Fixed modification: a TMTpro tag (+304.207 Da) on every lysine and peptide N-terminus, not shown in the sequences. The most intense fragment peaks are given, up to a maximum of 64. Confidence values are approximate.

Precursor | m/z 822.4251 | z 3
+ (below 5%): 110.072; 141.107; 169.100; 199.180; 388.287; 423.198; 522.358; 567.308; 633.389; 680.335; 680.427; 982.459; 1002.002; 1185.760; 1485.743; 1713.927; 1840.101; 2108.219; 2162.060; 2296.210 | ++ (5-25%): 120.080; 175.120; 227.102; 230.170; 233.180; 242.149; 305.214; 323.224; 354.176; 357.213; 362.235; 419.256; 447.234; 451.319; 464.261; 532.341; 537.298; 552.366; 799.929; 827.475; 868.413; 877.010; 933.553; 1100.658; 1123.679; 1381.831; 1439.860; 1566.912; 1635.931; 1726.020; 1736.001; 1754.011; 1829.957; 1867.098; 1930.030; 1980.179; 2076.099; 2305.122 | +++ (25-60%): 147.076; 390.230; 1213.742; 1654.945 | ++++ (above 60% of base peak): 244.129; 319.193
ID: DFWDNLEKETDW(+3.99)VR
Confidence: 0.40
Other contenders: other (0.60)
Observed mass: 2464.253 Da
Peak identities:
ion	m/z
F immonium	120.080
y1	175.120
tag ion	305.214
y3-NH3	447.234
y3	464.261
b2	567.308
y5	680.335
b4	868.413
b5	982.459

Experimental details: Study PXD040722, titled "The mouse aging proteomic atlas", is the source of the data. Taxon: Mus musculus. Experimental condition: strain: C57BL/6J; genotype: wild type; mixed in run: ages 6, 15, 24 and 30 months. Protease: trypsin. The instrument in this experiment was Orbitrap Fusion Lumos.